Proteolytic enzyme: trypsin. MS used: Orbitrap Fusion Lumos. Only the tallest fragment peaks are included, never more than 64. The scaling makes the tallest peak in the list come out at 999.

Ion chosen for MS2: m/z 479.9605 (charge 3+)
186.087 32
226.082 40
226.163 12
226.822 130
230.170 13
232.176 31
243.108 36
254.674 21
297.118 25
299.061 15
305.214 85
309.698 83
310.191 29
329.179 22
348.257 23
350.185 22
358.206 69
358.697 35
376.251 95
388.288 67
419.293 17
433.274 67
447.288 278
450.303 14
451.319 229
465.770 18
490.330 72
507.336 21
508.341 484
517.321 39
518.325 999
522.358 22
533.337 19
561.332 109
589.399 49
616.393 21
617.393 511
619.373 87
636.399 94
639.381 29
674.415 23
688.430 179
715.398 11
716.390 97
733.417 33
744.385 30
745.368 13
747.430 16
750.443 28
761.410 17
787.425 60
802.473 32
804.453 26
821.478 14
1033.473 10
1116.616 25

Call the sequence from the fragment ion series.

A precursor at m/z 479.9605 with charge 3+ means a neutral mass of 1436.860 Da.

From a start of water plus a proton (19.018), the y ions read from the C-terminal end:
y1 451.319: +432.301 = K(+304.21)
y2 508.341: +57.022 = G
y3 636.399: +128.058 = Q
y4 750.443: +114.044 = N
y5 821.478: +71.035 = A
The last y ion falls 616.39 short of MH+, which corresponds to a stretch that the mass alone does not identify

b series, read from the N-terminus, starting from a proton (1.007):
b1 376.251: +375.244 = A with the terminal +304.21
b2 447.288: +71.037 = A
b3 518.325: +71.037 = A
b4 617.393: +99.068 = V
b5 688.430: +71.037 = A
b6 802.473: +114.043 = N
From the final b ion to the full peptide (MH+, water subtracted): 617.38 = a stretch that the mass alone does not identify

Peptide matched to the spectrum: [TMTpro]-AAAVANQGK[TMTpro], computed mass 1436.860 Da.

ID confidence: 99%
Peaks accounted for:
186.087	int AN
226.163	y1^2
243.108	int NQ
254.674	y2^2
305.214	tag ion
310.191	y3-NH3^2
348.257	a1
376.251	b1
419.293	a2
447.288	b2
451.319	y1
490.330	a3
508.341	y2
518.325	b3
589.399	a4
617.393	b4
619.373	y3-NH3
636.399	y3
688.430	b5
733.417	y4-NH3
750.443	y4
802.473	b6
804.453	y5-NH3
821.478	y5